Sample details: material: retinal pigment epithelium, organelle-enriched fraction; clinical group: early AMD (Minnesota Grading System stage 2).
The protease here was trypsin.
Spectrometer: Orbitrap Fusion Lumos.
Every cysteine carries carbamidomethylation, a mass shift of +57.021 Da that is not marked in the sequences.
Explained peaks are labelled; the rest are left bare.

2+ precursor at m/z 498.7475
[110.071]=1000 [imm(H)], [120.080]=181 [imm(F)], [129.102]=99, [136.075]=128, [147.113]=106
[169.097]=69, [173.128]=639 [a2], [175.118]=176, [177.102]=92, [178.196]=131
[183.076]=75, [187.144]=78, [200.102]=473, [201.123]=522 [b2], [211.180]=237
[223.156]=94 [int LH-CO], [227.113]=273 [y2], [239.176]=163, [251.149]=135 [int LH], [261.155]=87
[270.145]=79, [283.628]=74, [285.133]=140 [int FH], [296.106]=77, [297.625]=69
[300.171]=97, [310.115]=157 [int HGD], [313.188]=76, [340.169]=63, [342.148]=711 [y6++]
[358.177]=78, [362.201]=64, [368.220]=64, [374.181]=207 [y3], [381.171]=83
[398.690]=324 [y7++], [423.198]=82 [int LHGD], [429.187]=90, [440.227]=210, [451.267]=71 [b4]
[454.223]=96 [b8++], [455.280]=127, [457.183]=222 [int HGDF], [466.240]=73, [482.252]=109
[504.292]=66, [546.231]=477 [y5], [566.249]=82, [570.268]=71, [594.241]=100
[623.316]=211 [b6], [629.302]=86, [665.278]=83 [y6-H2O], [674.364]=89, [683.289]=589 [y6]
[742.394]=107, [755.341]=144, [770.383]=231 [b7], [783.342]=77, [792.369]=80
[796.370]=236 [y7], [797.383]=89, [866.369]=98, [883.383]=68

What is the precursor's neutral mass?
Computed: 995.480 Da. Method: (m/z − 1.00728) × 2.

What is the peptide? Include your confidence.
* SLLHGDFHA 0.99

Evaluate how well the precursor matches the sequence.
Computed m/z 498.7485, giving -2.0 ppm error.

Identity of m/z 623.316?
The peak at m/z 623.316 is the ion b6, which here means the first 6 residues (SLLHGD), charge 1+.

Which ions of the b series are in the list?
b2, b4, b6, b7 and b8.

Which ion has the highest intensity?
m/z 110.071 is due to imm(H), that is, the immonium ion of histidine.